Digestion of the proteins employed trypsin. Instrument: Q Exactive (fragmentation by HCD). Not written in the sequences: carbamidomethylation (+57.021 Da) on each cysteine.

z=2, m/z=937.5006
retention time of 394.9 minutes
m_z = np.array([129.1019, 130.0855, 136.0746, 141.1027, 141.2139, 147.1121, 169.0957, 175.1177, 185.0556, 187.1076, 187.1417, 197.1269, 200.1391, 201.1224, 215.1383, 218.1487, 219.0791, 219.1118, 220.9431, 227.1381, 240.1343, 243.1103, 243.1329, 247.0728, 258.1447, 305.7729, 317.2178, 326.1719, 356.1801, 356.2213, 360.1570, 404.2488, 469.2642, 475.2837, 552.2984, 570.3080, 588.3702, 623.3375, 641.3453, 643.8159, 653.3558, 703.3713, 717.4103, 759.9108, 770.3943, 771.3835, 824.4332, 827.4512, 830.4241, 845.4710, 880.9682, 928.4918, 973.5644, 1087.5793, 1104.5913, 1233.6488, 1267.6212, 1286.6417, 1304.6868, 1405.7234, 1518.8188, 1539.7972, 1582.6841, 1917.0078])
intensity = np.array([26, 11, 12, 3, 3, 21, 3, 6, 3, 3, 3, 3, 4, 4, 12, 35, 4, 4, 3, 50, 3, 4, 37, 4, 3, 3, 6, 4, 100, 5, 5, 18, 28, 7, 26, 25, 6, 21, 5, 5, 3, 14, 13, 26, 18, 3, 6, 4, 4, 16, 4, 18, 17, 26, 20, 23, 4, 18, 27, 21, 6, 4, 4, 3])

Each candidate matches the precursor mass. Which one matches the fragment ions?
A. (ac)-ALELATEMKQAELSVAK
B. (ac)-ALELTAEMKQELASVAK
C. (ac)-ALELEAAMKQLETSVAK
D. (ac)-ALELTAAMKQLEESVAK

Answer: B

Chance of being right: 99%
Fragment matches: {"y1-H2O": 129.1019, "y1-NH3": 130.0855, "y1": 147.1121, "internal-SV-H2O": 169.0957, "internal-SV": 187.1076, "internal-LT-CO": 187.1417, "internal-LT-H2O": 197.1269, "y2-H2O": 200.1391, "y2-NH3": 201.1224, "internal-LT": 215.1383, "y2": 218.1487, "b2": 227.1381, "internal-ASV-H2O": 240.1343, "internal-LE": 243.1329, "internal-ASV": 258.1447, "y3": 317.2178, "b3": 356.1801, "y4": 404.2488, "b4": 469.2642, "y5": 475.2837, "b5-H2O": 552.2984, "b5": 570.3080, "y6": 588.3702, "b6-H2O": 623.3375, "b6": 641.3453, "b11^2": 643.8159, "y13^2": 703.3713, "y7": 717.4103, "y14^2": 759.9108, "b7": 770.3943, "y15^2": 824.4332, "y8-H2O": 827.4512, "y8": 845.4710, "y16^2": 880.9682, "precursor-H2O^2": 928.4918, "y9": 973.5644, "y10-NH3": 1087.5793, "y10": 1104.5913, "y11": 1233.6488, "y12": 1304.6868, "y13": 1405.7234, "y14": 1518.8188}